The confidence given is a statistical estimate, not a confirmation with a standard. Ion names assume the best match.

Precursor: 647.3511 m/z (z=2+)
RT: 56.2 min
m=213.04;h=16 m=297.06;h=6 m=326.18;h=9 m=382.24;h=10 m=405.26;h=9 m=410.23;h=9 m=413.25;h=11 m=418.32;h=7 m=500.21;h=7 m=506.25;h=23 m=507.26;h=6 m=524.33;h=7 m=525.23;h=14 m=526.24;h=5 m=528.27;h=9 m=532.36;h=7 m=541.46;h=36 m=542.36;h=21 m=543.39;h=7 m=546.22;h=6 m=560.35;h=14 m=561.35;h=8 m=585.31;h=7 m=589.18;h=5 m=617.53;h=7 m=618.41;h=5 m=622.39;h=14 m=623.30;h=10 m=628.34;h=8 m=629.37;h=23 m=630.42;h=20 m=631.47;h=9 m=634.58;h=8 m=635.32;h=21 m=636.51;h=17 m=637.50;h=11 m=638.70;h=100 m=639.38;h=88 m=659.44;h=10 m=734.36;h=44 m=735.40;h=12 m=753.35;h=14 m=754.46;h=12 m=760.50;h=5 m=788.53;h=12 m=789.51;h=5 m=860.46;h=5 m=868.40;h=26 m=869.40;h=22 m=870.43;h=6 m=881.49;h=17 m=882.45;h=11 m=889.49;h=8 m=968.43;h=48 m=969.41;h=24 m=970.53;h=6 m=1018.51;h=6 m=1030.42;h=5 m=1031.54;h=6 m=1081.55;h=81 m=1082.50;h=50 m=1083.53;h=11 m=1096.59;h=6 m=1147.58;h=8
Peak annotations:
405.26 → y3 +EEK
506.25 → y4 +T
635.32 → y5 +E
734.36 → y6 +V
881.49 → y7 +F
968.43 → y8 +S
1081.55 → y9 +I
541.46 → y9^2+
213.04 → b2 +VI
326.18 → b3 +I
413.25 → b4 +S
560.35 → b5 +F
659.44 → b6 +V
788.53 → b7 +E
889.49 → b8 +T
1018.51 → b9 +E
1147.58 → b10 +E
760.50 → a7
638.70 → precursor-H2O^2+
507.26 → y4 M+1
735.40 → y6 M+1
789.51 → b7 M+1
882.45 → y7 M+1
969.41 → y8 M+1
1082.50 → y9 M+1
Ranked matches: {"VIISFVETEEK": "confident, 99%"}
PTMs: none | Formula: C59H96N12O20 | Error: +1.0 ppm | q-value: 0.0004 | Protein match: Co-chaperonin GroES (groES, Q9AME8) | Protein's organism: Streptococcus agalactiae | Observed mass: 1292.688 Da | Residues the ladder does not order: V1-I2

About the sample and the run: Species listed for the study: Streptococcus agalactiae FSL S3-026 and Streptococcus dysgalactiae subsp. equisimilis SK1249. Proteins were proteolysed with trypsin. Low-resolution MS/MS; allow 0.5 m/z on fragment masses.